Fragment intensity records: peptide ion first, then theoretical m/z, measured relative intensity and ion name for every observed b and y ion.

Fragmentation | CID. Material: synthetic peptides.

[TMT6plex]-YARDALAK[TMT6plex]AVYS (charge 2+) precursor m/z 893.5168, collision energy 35
(393.234;2) "b1"
(460.264;1) "b6++"
(464.271;1) "b2"
(620.372;6) "b3"
(661.885;2) "y10++"
(674.411;32) "b8++"
(697.404;3) "y11++"
(709.930;69) "b9++"
(735.399;24) "b4"
(759.464;100) "b10++"
(796.477;8) "y5"
(806.436;7) "b5"
(840.995;80) "b11++"
(867.514;4) "y6"
(919.520;3) "b6"
(980.598;2) "y7"
(990.557;5) "b7"
(1051.635;22) "y8"
(1166.662;6) "y9"
(1393.800;2) "y11"

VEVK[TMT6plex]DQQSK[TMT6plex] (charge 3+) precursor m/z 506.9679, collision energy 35
(229.118;22) "b2"
(232.158;2) "y2++"
(296.187;7) "y3++"
(328.187;9) "b3"
(343.226;19) "b4++"
(360.216;17) "y4++"
(376.276;29) "y1"
(400.739;24) "b5++"
(417.730;7) "y5++"
(463.308;100) "y2"
(464.769;64) "b6++"
(528.798;47) "b7++"
(572.314;21) "b8++"
(591.366;84) "y3"
(596.359;48) "y6++"
(645.893;29) "y7++"
(685.445;16) "b4"
(710.414;2) "y8++"
(719.425;5) "y4"
(800.472;19) "b5"
(834.452;5) "y5"
(928.530;7) "b6"

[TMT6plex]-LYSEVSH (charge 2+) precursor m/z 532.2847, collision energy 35
(156.077;16) "y1"
(243.109;27) "y2"
(342.177;9) "y3"
(343.254;7) "b1"
(471.220;3) "y4"
(506.318;5) "b2"
(558.252;1) "y5"
(593.350;5) "b3"
(721.315;6) "y6"
(722.392;48) "b4"
(821.461;82) "b5"
(908.493;100) "b6"

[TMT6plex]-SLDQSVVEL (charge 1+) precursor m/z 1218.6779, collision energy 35
(430.286;7) "b2"
(545.313;100) "b3"
(546.313;75) "y5"
(673.372;28) "b4"
(674.372;26) "y6"
(760.404;49) "b5"
(859.472;77) "b6"
(958.541;74) "b7"
(1087.583;47) "b8"

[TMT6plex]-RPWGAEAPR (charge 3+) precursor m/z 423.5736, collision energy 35
(175.119;14) "y1"
(193.639;6) "b1++"
(242.166;1) "b2++"
(272.172;11) "y2"
(300.659;2) "y6++"
(335.205;2) "b3++"
(343.209;49) "y3"
(363.716;6) "b4++"
(386.271;9) "b1"
(393.698;3) "y7++"
(399.235;14) "b5++"
(442.225;5) "y8++"
(463.756;100) "b6++"
(472.251;32) "y4"
(483.324;3) "b2"
(499.274;67) "b7++"
(543.289;19) "y5"
(547.801;14) "b8++"
(600.310;35) "y6"
(786.389;3) "y7"
(797.462;1) "b5"
(883.442;6) "y8"
(926.505;2) "b6"
(997.542;2) "b7"

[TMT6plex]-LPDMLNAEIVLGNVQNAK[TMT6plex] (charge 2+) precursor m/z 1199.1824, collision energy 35
(343.254;9) "b1"
(376.276;11) "y1"
(447.313;10) "y2"
(555.334;63) "b3"
(561.356;16) "y3"
(642.896;1) "y10++"
(686.374;17) "b4"
(689.414;23) "y4"
(742.935;1) "y12++"
(788.483;17) "y5"
(799.459;19) "b5"
(856.499;2) "y14++"
(902.526;18) "y6"
(913.501;28) "b6"
(959.547;100) "y7"
(984.539;24) "b7"
(1028.059;7) "y17++"
(1072.631;81) "y8"
(1113.581;63) "b8"
(1171.700;68) "y9"
(1226.665;43) "b9"
(1284.784;40) "y10"
(1325.734;60) "b10"
(1413.826;25) "y11"
(1438.818;43) "b11"
(1484.863;23) "y12"
(1495.839;10) "b12"
(1598.906;23) "y13"
(1609.882;12) "b13"
(1708.951;11) "b14"
(1711.990;8) "y14"
(1837.009;7) "b15"
(1843.031;34) "y15"
(1951.052;5) "b16"
(1958.058;1) "y16"

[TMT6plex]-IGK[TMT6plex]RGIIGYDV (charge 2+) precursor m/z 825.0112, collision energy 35
(485.832;1) "b5++"
(542.374;4) "b6++"
(598.916;7) "b7++"
(627.427;4) "b8++"
(708.958;8) "b9++"
(757.534;7) "b3"
(766.472;100) "b10++"
(1306.768;2) "y10"

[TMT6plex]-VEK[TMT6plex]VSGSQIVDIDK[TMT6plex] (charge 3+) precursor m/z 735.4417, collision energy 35
(329.239;4) "b1"
(376.276;50) "y1"
(408.273;5) "b3++"
(458.281;11) "b2"
(491.303;14) "y2"
(501.323;9) "b5++"
(530.316;7) "y7++"
(573.350;13) "b7++"
(602.343;6) "y9++"
(604.387;31) "y3"
(637.379;56) "b8++"
(645.859;2) "y10++"
(693.922;66) "b9++"
(695.393;10) "y11++"
(719.414;40) "y4"
(743.456;13) "b10++"
(800.969;100) "b11++"
(815.539;4) "b3"
(818.482;28) "y5"
(857.511;13) "b12++"
(874.022;8) "y12++"
(914.608;37) "b4"
(931.566;13) "y6"
(938.543;14) "y13++"
(1001.640;4) "b5"
(1058.661;1) "b6"
(1059.625;2) "y7"
(1145.693;1) "b7"
(1146.657;2) "y8"
(1203.678;3) "y9"
(1273.752;2) "b8"
(1290.710;3) "y10"
(1386.836;1) "b9"
(1389.779;1) "y11"

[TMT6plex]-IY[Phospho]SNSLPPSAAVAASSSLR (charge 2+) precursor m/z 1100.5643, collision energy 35
(343.254;2) "b1"
(549.299;3) "y5"
(586.284;3) "b2"
(620.336;3) "y6"
(673.316;4) "b3"
(691.373;7) "y7"
(707.388;1) "y15++"
(787.359;9) "b4"
(790.442;4) "y8"
(861.479;7) "y9"
(874.391;3) "b5"
(929.441;1) "y18++"
(932.516;4) "y10"
(987.475;13) "b6"
(1019.548;4) "y11"
(1084.528;2) "b7"
(1116.601;7) "y12"
(1213.654;100) "y13"
(1326.738;6) "y14"
(1410.687;2) "b11"
(1413.770;5) "y15"
(1509.755;5) "b12"
(1527.812;3) "y16"
(1580.792;2) "b13"
(1614.845;2) "y17"
(1651.829;2) "b14"
(1857.874;2) "y18"

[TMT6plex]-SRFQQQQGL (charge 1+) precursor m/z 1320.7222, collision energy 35
(473.303;18) "b2"
(620.372;12) "b3"
(748.430;40) "b4"
(848.426;19) "y7"
(876.489;48) "b5"
(1004.527;70) "y8"
(1132.606;44) "b7"
(1189.628;100) "b8"